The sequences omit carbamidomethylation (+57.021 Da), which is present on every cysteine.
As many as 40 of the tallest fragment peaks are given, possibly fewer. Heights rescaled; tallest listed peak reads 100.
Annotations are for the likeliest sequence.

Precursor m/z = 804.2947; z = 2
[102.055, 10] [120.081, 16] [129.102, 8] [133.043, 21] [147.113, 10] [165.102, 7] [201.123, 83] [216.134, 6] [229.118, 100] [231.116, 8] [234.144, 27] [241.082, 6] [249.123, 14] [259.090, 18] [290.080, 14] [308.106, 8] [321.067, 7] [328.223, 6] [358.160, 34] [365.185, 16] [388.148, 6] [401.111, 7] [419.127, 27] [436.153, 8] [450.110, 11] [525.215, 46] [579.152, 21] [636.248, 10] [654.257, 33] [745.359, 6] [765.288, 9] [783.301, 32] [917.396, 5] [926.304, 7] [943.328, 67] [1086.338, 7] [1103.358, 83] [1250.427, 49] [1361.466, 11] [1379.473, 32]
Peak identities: y1 +K 147.113, y2 +S 234.144, y3 +M 365.185, y4 +C 525.215, y5 +E 654.257, y6 +E 783.301, y7 +C 943.328, y8 +C 1103.358, y9 +F 1250.427, y10 +E 1379.473, b2 +VE 229.118, b3 +E 358.160, y1-H2O 129.102, y2-H2O 216.134, y5-H2O 636.248, y6-H2O 765.288, y7-NH3 926.304, y8-NH3 1086.338, y10-H2O 1361.466, a2 201.123, internal-EE-H2O 241.082, internal-EE 259.090, internal-CE 290.080, internal-FC 308.106, internal-CC 321.067, internal-CCE 450.110, internal-CCEE 579.152, immonium E 102.055, immonium F 120.081, immonium C(cam) 133.043
Proposed sequence: VEEFCCEECMSK
ID confidence: confident, 99%
Competing matches: -
Modifications: only the fixed ones; Cleavages seen: 10 of 11

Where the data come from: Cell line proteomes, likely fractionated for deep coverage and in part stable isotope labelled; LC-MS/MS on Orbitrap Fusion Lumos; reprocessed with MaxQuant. Cleavage enzyme: trypsin. The data come from Orbitrap Fusion Lumos.